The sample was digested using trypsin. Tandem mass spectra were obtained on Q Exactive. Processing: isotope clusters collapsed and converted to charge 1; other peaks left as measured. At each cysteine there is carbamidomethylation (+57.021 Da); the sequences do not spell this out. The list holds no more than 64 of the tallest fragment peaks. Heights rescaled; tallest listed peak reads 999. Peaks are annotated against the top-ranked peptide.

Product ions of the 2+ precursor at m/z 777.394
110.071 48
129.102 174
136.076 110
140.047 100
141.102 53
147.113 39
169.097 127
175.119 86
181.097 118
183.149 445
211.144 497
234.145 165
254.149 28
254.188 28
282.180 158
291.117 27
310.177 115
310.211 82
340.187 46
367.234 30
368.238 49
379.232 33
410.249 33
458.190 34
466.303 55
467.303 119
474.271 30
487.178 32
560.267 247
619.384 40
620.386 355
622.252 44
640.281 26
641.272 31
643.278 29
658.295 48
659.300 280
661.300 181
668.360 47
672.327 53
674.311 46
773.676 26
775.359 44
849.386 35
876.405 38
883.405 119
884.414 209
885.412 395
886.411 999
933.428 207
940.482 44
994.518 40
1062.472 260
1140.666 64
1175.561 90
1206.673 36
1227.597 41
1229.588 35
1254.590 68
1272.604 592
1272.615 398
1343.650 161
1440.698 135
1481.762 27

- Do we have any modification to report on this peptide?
  No reportable modification.

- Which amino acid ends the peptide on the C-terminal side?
  It is lysine (K).

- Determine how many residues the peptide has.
  15 residues in total.

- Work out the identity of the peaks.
  147.113 (y1 +K), 234.145 (y2 +S), 560.267 (y5 +PND), 674.311 (y6 +N), 775.359 (y7 +T), 876.405 (y8 +T), 933.428 (y9 +G), 1062.472 (y10 +E), 1175.561 (y11 +I), 1272.604 (y12 +P), 1343.650 (y13 +A), 672.327 (y13^2+), 1440.698 (y14 +P), 211.144 (b2 +LP), 282.180 (b3 +A), 379.232 (b4 +P), 994.518 (b10), 129.102 (y1-18), 1254.590 (y12-18), 183.149 (a2), 254.188 (a3), 141.102 (internal PA-28), 169.097 (internal PA), 340.187 (internal PIE)

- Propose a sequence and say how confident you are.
  LPAPIEGTTNPNDSK [0.99]

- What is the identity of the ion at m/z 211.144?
  m/z 211.144 is b2: the first 2 residues (LP), charge 1+.

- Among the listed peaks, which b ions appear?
  b2, b3, b4 and b10.

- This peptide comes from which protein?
  Cytosol aminopeptidase domain-containing protein (NEMVEDRAFT_v1g189660, A7SGM8), residues 7 to 21.